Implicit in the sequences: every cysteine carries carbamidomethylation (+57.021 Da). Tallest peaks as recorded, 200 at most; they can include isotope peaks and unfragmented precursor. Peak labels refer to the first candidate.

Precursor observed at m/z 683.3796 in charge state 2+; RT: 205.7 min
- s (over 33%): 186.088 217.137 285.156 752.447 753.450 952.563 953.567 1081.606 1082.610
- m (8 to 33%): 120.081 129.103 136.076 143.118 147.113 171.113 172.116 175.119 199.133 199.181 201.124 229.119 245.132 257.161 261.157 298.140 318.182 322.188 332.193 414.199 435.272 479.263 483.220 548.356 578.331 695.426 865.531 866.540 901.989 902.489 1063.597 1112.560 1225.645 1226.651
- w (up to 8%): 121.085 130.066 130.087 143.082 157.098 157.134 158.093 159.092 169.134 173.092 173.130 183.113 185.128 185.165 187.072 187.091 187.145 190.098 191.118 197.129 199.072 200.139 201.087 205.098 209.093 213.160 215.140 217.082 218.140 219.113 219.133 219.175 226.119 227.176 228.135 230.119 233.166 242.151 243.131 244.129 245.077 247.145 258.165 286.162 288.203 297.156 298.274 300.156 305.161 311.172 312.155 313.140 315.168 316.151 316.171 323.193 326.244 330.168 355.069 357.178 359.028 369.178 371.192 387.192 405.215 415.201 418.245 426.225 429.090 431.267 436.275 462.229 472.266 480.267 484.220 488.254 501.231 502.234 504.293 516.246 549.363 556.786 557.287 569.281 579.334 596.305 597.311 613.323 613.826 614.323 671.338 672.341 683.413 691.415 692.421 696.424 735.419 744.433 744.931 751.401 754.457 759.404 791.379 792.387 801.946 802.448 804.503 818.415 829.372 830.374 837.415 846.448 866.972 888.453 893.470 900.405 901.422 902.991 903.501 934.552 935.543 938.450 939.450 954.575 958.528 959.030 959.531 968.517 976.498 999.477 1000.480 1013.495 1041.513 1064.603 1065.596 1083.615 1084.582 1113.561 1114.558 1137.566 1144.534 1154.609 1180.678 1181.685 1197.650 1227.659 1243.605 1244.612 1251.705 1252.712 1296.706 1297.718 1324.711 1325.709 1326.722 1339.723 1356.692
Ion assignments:
m/z 752.447: y6+
m/z 186.088: b2+
m/z 1081.606: y9+
m/z 285.156: b3+
m/z 952.563: y8+
m/z 1082.610: y9+ 13C
m/z 753.450: y6+ 13C
m/z 953.567: y8+ 13C
m/z 257.161: a3+
m/z 865.531: y7+
m/z 175.119: y1+
m/z 322.188: y2+
m/z 120.081: Imm-F
m/z 695.426: y5+
m/z 414.199: b4+
m/z 483.220: b5-H2O+
m/z 548.356: y4+
m/z 435.272: y3+
m/z 229.119: int VE
m/z 201.124: int SL
m/z 866.540: y7+ 13C
m/z 1063.597: y9-H2O+
m/z 298.140: int VES-H2O
m/z 318.182: int LGF
m/z 199.181: int IL-CO
m/z 143.118: int AV-CO
m/z 171.113: int AV
m/z 671.338: b7+
m/z 1083.615: y9+ 13C2
m/z 286.162: b3+ 13C
m/z 501.231: b5+
m/z 596.305: b6-H2O+
m/z 1180.678: y10+
m/z 1064.603: y9-H2O+ 13C
m/z 696.424: y5+ 13C
m/z 300.156: int AVE
m/z 158.093: a2+
m/z 305.161: y2-NH3+
m/z 227.176: int IL
m/z 954.575: y8+ 13C2
m/z 754.457: y6+ 13C2
m/z 1181.685: y10+ 13C
m/z 187.091: b2+ 13C
m/z 418.245: y3-NH3+
m/z 484.220: b5-H2O+ 13C
m/z 217.082: int ES
m/z 173.130: int SL-CO
m/z 316.151: int VES
m/z 549.363: y4+ 13C
m/z 323.193: y2+ 13C
m/z 1251.705: y11+
m/z 1252.712: y11+ 13C
m/z 431.267: int LGFI
m/z 312.155: int ESL-H2O
m/z 199.072: int ES-H2O
m/z 436.275: y3+ 13C
m/z 597.311: b6-H2O+ 13C
m/z 415.201: b4+ 13C
m/z 230.119: int VE 13C
m/z 258.165: a3+ 13C
m/z 183.113: int SL-H2O
m/z 672.341: b7+ 13C
m/z 735.419: y6-NH3+
m/z 121.085: Imm-F 13C
m/z 405.215: int SLGF
m/z 935.543: y8-NH3+
m/z 502.234: b5+ 13C
m/z 205.098: int GF
m/z 934.552: y8-H2O+
m/z 330.168: int ESL
Candidate: [Carbamyl]-AAVESLGFILFR - confident, 99%
Monoisotopic mass: 1364.7452 Da | Precursor mass error: -0.4 ppm | Backbone bonds with an ion: 11 of 11 | From protein: 26S proteasome non-ATPase regulatory subunit 1 (PSMD1, Q99460) | Residues: 617-628 | Taxon: Homo sapiens | Precursor neutral mass: 1364.745 Da

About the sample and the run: The sample was obtained from Homo sapiens. The peptides result from digestion with trypsin. The peptide ions were fragmented by HCD.